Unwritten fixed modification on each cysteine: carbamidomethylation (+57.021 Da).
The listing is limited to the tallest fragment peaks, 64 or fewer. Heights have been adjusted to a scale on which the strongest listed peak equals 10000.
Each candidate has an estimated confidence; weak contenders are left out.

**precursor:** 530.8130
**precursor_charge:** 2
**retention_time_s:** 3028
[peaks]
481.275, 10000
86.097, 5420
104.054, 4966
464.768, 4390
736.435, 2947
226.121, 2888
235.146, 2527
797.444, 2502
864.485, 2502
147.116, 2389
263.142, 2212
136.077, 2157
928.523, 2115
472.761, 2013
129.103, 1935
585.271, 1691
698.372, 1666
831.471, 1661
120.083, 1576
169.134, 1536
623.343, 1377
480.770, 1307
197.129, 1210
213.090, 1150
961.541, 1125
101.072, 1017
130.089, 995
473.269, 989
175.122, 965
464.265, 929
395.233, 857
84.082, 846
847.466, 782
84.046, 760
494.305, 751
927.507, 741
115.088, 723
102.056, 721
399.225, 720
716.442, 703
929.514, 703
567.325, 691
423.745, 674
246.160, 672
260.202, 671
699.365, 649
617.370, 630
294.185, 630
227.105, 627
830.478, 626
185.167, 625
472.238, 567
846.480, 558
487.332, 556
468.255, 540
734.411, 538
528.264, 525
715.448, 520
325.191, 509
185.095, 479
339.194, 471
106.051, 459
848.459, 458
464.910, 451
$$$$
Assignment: VPDVYLNLK, 95%
Theoretical neutral mass: 1059.5964 Da
Mass error: +14.1 ppm
Share of listed intensity explained: 39%
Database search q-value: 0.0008
From protein: Ciliogenesis and planar polarity effector 1 (CPLANE1, Q9H799)
Residues: 2575-2583
Protein's organism: Homo sapiens
Measured neutral mass: 1059.611 Da
Termini: one end was not made by the enzyme
Annotated peaks: 481.275 y8^2+; 86.097 imm L/I; 864.485 y7; 147.116 y1; 136.077 imm Y; 472.761 y8-NH3^2+; 129.103 y1-H2O; 169.134 a2; 197.129 b2; 961.541 y8; 130.089 y1-NH3; 84.082 imm K-NH3; 847.466 y7-NH3; 423.745 y7-H2O^2+; 260.202 y2; 846.480 y7-H2O; 487.332 y4

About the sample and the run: Sample organism: Homo sapiens. Sample conditions: strain: HK-2; material: cells; treatment: sodium oxalate. Protease: trypsin. For these measurements the instrument was Q Exactive and fragmentation was done by HCD.